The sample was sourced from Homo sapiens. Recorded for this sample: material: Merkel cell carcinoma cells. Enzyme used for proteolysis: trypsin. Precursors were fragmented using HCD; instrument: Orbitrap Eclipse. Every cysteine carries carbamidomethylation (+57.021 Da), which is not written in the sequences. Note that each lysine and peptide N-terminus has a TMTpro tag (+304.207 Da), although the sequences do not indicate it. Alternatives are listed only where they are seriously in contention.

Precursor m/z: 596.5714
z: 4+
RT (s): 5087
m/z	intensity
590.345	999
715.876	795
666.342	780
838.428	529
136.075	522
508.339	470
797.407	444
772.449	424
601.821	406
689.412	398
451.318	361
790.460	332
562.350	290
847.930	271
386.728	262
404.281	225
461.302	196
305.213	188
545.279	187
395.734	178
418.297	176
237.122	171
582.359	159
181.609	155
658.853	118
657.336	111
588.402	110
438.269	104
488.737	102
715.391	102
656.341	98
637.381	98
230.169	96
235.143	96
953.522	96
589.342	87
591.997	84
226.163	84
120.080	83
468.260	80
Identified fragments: {"b3": 590.345, "y10^2": 715.876, "y9^2": 666.342, "imm Y": 136.075, "y2": 508.339, "y11^2": 797.407, "b5-H2O": 772.449, "y8^2": 601.821, "b4": 689.412, "y1": 451.318, "b5": 790.460, "a3": 562.350, "y12^2": 847.930, "b1": 404.281, "b2": 461.302, "cleaved tag": 305.213, "y7^2": 545.279, "y9-H2O^2": 657.336, "y6^2": 488.737, "y3": 637.381, "b6": 953.522, "y1^2": 226.163}
Top hit: VGEVTYVELLMDAEGK with a sodium ion in place of a proton (+21.982 Da); the site is not settled - fairly high
Species: Homo sapiens
Observed mass: 2382.256 Da